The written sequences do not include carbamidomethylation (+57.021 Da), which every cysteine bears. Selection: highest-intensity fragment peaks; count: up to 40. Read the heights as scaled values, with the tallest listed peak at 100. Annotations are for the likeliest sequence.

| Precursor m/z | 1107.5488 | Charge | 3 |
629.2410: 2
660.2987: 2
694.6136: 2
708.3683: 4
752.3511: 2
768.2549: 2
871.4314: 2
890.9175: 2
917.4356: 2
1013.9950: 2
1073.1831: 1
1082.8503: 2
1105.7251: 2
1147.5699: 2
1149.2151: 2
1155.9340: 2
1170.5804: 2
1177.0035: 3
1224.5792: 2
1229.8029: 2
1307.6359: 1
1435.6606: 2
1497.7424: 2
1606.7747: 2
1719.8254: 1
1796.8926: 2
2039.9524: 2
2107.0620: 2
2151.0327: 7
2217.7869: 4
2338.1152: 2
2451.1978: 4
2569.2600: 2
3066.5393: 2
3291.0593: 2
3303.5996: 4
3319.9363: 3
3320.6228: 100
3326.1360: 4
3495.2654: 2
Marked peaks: 708.37 y6; 871.43 y7 +Y; 1170.58 y9 +WI; 1435.66 b13; 1719.83 b16 +LGN; 917.44 b17++ +N; 2151.03 b20 +GFI; 3320.62 prec
Peptide: THFHDLPCGASVILGNNGFIWIYPTPEHK, 0.60
Precursor neutral mass: 3319.625 Da

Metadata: Sample species: Mus musculus. Recorded for this sample: treatment: proximity-dependent biotinylation of Lima1 interactors; extract: anti-biotin antibody enrichment of biotinylated peptides. Proteins were cut into peptides with trypsin. The instrument used was timsTOF Pro. Fragments with a clear isotope pattern were recalculated as singly charged ions.